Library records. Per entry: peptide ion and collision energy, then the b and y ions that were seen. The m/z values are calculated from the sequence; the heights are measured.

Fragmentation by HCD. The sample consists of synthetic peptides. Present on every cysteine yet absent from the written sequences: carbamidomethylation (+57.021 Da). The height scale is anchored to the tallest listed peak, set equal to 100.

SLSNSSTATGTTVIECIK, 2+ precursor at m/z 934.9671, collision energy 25
147.1128 [10] (y1+)
201.1234 [20] (b2+)
260.1969 [6] (y2+)
288.1554 [8] (b3+)
402.1983 [9] (b4+)
420.2275 [24] (y3+)
489.2303 [22] (b5+)
549.2701 [42] (y4+)
576.2624 [5] (b6+)
647.3396 [1] (y12++)
662.3542 [42] (y5+)
677.3101 [5] (b7+)
690.8556 [1] (y13++)
734.3716 [1] (y14++)
748.3472 [9] (b8+)
761.4226 [14] (y6+)
791.3931 [5] (y15++)
834.9091 [16] (y16++)
849.3948 [8] (b9+)
862.4703 [22] (y7+)
891.4511 [1] (y17++)
906.4163 [2] (b10+)
963.5179 [18] (y8+)
1007.4640 [2] (b11+)
1020.5394 [87] (y9+)
1108.5117 [1] (b12+)
1121.5870 [100] (y10+)
1192.6241 [62] (y11+)
1207.5801 [3] (b13+)
1293.6719 [50] (y12+)
1320.6642 [3] (b14+)
1380.7039 [40] (y13+)
1449.7068 [4] (b15+)
1467.7360 [20] (y14+)
1581.7788 [5] (y15+)
1609.7374 [1] (b16+)
1668.8109 [5] (y16+)
1722.8214 [1] (b17+)

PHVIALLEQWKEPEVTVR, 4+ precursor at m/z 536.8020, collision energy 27
175.1190 [7] (y1+)
188.1212 [1] (y3++)
235.1190 [13] (b2+)
237.6554 [4] (y4++)
259.6579 [2] (b5++)
274.1874 [5] (y2+)
316.2000 [6] (b6++)
334.1874 [8] (b3+)
350.7030 [16] (y6++)
372.7420 [3] (b7++)
375.2350 [31] (y3+)
424.5629 [4] (y10+++)
437.2633 [7] (b8++)
447.2714 [8] (b4+)
467.5771 [2] (y11+++)
474.3035 [31] (y4+)
479.2718 [11] (y8++)
501.2926 [2] (b9++)
505.2718 [3] (y12+++)
514.6207 [1] (b13+++)
518.3085 [40] (b5+)
542.9665 [2] (y13+++)
572.3115 [34] (y9++)
603.3461 [6] (y5+)
604.3402 [1] (y15+++)
631.3926 [100] (b6+)
636.3408 [29] (y10++)
658.3797 [3] (b11++)
700.3988 [34] (y6+)
700.8621 [48] (y11++)
722.9010 [17] (b12++)
744.4767 [28] (b7+)
757.4041 [21] (y12++)
813.9461 [2] (y13++)
829.4414 [16] (y7+)
835.9487 [11] (b14++)
849.4647 [2] (y14++)
873.5193 [7] (b8+)
885.4828 [2] (b15++)
957.5364 [5] (y8+)
1001.5778 [4] (b9+)
1143.6157 [2] (y9+)
1187.6571 [2] (b10+)

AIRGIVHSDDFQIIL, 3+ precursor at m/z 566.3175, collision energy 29
132.1019 [11] (y1+)
185.1284 [4] (b2+)
245.1860 [9] (y2+)
341.2296 [1] (b3+)
374.2348 [1] (b7++)
417.7509 [1] (b8++)
475.2643 [1] (b9++)
511.3351 [1] (b5+)
532.7778 [16] (b10++)
606.3120 [19] (b11++)
610.4035 [3] (b6+)
670.3413 [100] (b12++)
726.8834 [26] (b13++)
747.4624 [3] (b7+)
783.4254 [2] (b14++)
834.4944 [1] (b8+)
949.5214 [1] (b9+)
1064.5483 [1] (b10+)
1211.6167 [1] (b11+)
1339.6753 [1] (b12+)